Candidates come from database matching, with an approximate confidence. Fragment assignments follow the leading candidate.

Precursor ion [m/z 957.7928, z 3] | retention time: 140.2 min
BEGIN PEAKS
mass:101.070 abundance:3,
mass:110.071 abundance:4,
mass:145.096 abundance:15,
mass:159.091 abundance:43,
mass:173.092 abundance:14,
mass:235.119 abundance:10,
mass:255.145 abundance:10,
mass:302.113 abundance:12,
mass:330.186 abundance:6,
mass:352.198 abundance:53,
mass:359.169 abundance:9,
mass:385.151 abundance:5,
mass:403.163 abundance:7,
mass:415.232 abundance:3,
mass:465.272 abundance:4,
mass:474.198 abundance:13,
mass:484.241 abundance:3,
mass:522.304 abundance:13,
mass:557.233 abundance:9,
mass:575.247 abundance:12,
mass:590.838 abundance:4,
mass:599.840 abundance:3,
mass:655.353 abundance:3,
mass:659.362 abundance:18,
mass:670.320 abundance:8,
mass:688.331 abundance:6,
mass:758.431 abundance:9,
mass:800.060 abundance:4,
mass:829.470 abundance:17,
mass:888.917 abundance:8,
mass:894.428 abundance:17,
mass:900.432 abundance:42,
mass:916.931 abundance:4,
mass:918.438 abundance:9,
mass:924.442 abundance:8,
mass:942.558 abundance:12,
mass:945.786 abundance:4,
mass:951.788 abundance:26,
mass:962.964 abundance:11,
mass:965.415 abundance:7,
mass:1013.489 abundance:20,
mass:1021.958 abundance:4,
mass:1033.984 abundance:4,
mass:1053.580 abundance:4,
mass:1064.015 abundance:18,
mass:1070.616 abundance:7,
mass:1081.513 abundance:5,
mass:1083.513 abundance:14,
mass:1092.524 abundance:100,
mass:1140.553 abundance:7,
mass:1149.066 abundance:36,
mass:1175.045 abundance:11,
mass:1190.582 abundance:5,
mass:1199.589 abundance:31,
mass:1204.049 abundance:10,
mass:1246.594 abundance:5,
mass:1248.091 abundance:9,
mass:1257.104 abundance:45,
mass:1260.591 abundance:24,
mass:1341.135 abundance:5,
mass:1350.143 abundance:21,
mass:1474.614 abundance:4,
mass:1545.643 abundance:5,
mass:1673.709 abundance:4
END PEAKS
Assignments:
- 255.145: y2 +HV
- 352.198: y3 +P
- 522.304: y5 +GL
- 659.362: y6 +H
- 330.186: y6^2+
- 758.431: y7 +V
- 829.470: y8 +A
- 942.558: y9 +L
- 1070.616: y10 +Q
- 599.840: y11^2+ +Q
- 962.964: y17^2+
- 1013.489: y18^2+ +T
- 1064.015: y19^2+ +T
- 1092.524: y20^2+ +G
- 1149.066: y21^2+ +L
- 1199.589: y22^2+ +T
- 1257.104: y23^2+ +D
- 1350.143: y24^2+ +W
- 900.432: y24^3+
- 173.092: b2 +TA
- 359.169: b3 +W
- 474.198: b4 +D
- 575.247: b5 +T
- 688.331: b6 +L
- 1474.614: b13
- 1545.643: b14 +A
- 1673.709: b15 +Q
- 1204.049: b22^2+
- 1260.591: b23^2+ +L
- 1053.580: y10-NH3
- 655.353: y12-NH3^2+
- 1083.513: y20-H2O^2+
- 1140.553: y21-NH3^2+
- 1190.582: y22-H2O^2+
- 1248.091: y23-H2O^2+
- 1341.135: y24-H2O^2+
- 557.233: b5-H2O
- 670.320: b6-H2O
- 145.096: a2
- 951.788: parent-H2O^3+
- 235.119: PH internal
- 302.113: WD internal
- 385.151: WDT-H2O internal
- 403.163: WDT internal
- 101.070: Imm-Q
- 110.071: Imm-H
- 159.091: Imm-W
Hits:
1) TAWDTLGTTFNDEAQQQLAVHGLPHV, carrying a sodium ion in place of a proton (+21.982 Da) at an undetermined site (confidence 0.90)
Protein: GLOBIN domain-containing protein (HPBE_LOCUS7986, A0A183FL83)
Taxon: Heligmosomoides polygyrus

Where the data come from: The sample comes from Heligmosomoides polygyrus bakeri. The sample: material: excretory-secretory products; time: L4 stage (6 days post infection). Protein digestion was performed with trypsin. These spectra were measured on LTQ Orbitrap Elite.